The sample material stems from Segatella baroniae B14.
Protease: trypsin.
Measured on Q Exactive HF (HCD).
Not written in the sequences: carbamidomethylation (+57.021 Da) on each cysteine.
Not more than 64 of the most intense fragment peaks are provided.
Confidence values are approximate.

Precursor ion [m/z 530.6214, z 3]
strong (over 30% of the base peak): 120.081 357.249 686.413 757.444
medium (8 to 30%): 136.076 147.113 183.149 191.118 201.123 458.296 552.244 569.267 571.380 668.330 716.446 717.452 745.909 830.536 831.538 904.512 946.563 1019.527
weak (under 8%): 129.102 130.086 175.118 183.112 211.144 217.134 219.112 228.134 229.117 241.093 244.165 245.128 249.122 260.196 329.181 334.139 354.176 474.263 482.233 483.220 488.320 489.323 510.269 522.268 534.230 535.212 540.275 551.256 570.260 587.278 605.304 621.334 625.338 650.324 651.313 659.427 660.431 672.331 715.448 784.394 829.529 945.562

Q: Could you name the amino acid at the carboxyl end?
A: Lysine, written K.

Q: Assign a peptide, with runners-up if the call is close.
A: QSLNGSVFADITPIK [high]

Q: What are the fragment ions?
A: 147.113 is y_1+, 260.196 is y_2+, 357.249 is y_3+, 458.296 is y_4+, 571.380 is y_5+, 686.413 is y_6+, 757.444 is y_7+, 904.512 is y_8+, 329.181 is b_3+, 587.278 is b_6+, 129.102 is y_1-H2O+, 130.086 is y_1-NH3+, 482.233 is b_5-H2O+, 483.220 is b_5-NH3+, 569.267 is b_6-H2O+, 668.330 is b_7-H2O+, 183.112 is internal SL-H2O, 183.149 is internal PI-CO, 191.118 is internal FA-CO, 201.123 is internal SL, 211.144 is internal PI, 219.112 is internal FA, 228.134 is internal LN, 229.117 is internal DI, 334.139 is internal FAD, 120.081 is immonium F

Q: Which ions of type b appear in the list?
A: b3 and b6.

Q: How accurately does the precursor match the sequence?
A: A theoretical m/z of 530.6226 puts the error at -2.3 ppm.